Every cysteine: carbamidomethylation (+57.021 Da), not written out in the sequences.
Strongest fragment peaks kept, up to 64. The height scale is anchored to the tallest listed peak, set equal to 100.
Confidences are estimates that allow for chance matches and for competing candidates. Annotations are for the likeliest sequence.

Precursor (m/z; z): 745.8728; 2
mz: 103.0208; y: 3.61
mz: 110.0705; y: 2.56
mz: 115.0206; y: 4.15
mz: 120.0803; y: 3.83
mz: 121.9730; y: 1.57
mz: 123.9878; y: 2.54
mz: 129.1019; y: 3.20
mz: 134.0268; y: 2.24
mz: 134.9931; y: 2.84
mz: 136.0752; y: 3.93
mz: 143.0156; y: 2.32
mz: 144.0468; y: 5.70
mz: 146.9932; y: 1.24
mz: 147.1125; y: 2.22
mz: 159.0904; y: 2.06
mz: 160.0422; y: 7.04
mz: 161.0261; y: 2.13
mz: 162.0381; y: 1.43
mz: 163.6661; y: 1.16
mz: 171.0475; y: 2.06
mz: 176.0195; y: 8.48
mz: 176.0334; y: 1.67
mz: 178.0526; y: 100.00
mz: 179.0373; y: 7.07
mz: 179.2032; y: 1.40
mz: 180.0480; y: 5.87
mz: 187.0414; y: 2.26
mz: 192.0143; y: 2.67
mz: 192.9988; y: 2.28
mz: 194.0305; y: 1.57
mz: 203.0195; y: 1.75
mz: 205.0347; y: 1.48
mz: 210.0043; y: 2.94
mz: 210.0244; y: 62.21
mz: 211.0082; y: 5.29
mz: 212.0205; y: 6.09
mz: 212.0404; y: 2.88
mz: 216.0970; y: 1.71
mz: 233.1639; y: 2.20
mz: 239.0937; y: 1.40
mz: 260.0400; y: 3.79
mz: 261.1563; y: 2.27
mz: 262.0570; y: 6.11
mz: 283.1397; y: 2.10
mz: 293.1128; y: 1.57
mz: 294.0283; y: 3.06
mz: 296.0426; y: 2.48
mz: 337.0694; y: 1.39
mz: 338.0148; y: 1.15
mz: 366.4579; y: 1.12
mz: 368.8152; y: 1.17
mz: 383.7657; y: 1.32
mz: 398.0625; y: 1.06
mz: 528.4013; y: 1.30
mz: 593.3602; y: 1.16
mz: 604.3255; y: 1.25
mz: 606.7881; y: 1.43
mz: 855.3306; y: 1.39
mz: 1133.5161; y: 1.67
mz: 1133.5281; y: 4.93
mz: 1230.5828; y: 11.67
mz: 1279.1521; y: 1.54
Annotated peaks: 147.1125 -> y1 | 604.3255 -> y5 | 1133.5281 -> y10 | 261.1563 -> b2 | 1230.5828 -> b11 | 129.1019 -> y1-H2O | 606.7881 -> y11-H2O++ | 233.1639 -> a2 | 120.0803 -> imm F
Proposed peptide: LFPPSSEELETNK
Reliability: likely
Neutral mass: 1489.731 Da

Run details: Source organism: Mus musculus. The study examines how loss of the IQ-motif protein IQCN causes sperm head defects and fertilization failure. Calmodulin was immunoprecipitated from testes of wild-type and Iqcn knockout mice (two per group) and co-precipitated proteins were quantified label-free by LC-MS to find calmodulin-binding proteins altered by IQCN loss. Recorded for this sample: strain: C57BL/6J; material: testis; time: 8 weeks of age; extract: calmodulin immunoprecipitation eluate. enzyme=trypsin. The spectra were recorded on Q Exactive HF. The software merged each recognised isotope cluster into one peak at charge 1.